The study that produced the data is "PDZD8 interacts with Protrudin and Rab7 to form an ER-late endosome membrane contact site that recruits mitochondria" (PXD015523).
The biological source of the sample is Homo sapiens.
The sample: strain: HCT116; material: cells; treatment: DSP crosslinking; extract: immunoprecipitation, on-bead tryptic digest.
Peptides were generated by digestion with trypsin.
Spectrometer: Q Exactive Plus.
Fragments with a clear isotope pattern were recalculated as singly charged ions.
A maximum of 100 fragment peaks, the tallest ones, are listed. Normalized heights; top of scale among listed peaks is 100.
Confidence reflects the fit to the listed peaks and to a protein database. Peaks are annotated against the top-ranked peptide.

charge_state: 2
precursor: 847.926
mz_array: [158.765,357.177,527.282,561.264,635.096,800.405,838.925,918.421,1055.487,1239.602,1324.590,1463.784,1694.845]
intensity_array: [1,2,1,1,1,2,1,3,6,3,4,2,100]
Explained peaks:
* 357.177 = b4
* 527.282 = b6
* 561.264 = y4
* 838.925 = prec-H2O^2+
* 918.421 = y8
* 1055.487 = y9
* 1239.602 = y11
* 1694.845 = prec
Assignment: GVEAVAIHGGKDQEER (prob. 90%)
Modifications: none; Elemental formula: C70H115N23O26; Calculated monoisotopic mass: 1693.8384 Da; Share of listed intensity explained: 92%; Backbone bonds with an ion: 6 of 15; Source protein: Probable ATP-dependent RNA helicase DDX41 (DDX41, Q9UJV9); Residues: 456-471; Species: Homo sapiens; Observed mass: 1693.837 Da